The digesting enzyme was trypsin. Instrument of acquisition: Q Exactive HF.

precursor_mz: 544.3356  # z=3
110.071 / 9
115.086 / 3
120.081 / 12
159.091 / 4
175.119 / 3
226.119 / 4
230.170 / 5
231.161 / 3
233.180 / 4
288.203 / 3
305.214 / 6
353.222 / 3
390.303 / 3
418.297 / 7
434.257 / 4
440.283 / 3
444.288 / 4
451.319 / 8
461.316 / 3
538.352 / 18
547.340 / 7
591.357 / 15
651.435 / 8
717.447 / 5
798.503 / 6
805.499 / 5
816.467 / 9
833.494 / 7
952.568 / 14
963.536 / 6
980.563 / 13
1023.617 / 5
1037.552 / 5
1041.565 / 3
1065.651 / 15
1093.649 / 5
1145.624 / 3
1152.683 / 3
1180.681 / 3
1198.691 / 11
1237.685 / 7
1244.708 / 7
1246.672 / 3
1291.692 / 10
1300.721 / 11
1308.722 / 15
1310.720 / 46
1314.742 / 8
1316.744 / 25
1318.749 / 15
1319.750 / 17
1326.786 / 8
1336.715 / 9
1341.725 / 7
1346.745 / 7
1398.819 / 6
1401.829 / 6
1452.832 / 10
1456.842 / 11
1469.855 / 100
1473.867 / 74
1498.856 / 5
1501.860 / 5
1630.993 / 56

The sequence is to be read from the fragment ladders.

Since the precursor at m/z 544.3356 has charge 3+, its neutral mass is 1629.985 Da.

With water plus a proton (19.018) as the starting point, the y ladder from the C-terminus reads:
y1 451.319: +432.301 = K(+304.21)
y2 538.352: +87.033 = S
y3 651.435: +113.083 = L/I
y4 798.503: +147.068 = F
y6 1023.617: +225.114 = perhaps P + Q (order unknown)
Remaining mass between the last y ion and MH+: 607.38 = perhaps F + R, after taking off the terminal +304.21 (order unknown)

b series, N-terminal residue first, counted from a proton (1.007):
b1 461.316: +460.309 = R with the terminal +304.21
b ion 833.494: +372.178 = a gap consistent with W + W
b ion 980.563: +147.069 = F
b ion 1093.649: +113.086 = L/I
b ion 1180.681: +87.032 = S
Step from the last b ion to MH+ less water: 432.30 = K(+304.21)

b 461.316 plus y 1023.617 differs from the neutral mass plus two protons by 147.07 = F

The steps fix (+304.21)-RF[225.114 Da]FLSK(+304.21), where a mass stands for residues that they leave open. Mass does not tell L from I, so L stands for either.

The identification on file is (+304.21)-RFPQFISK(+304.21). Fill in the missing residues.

PQ weighs 225.111, for the gap of 225.114.
Whole peptide: calculated 1629.985 Da, measured 1629.985.

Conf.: 99%
Peaks accounted for: 120.081 -> F immonium; 231.161 -> b(1)^2+; 305.214 -> cleaved tag; 353.222 -> b(3)^2+; 451.319 -> y(1); 461.316 -> b(1); 538.352 -> y(2); 591.357 -> b(2)-NH3; 651.435 -> y(3); 798.503 -> y(4); 805.499 -> a(4); 816.467 -> b(4)-NH3; 833.494 -> b(4); 952.568 -> a(5); 963.536 -> b(5)-NH3; 980.563 -> b(5); 1023.617 -> y(6); 1065.651 -> a(6); 1093.649 -> b(6); 1152.683 -> a(7); 1180.681 -> b(7); 1630.993 -> precursor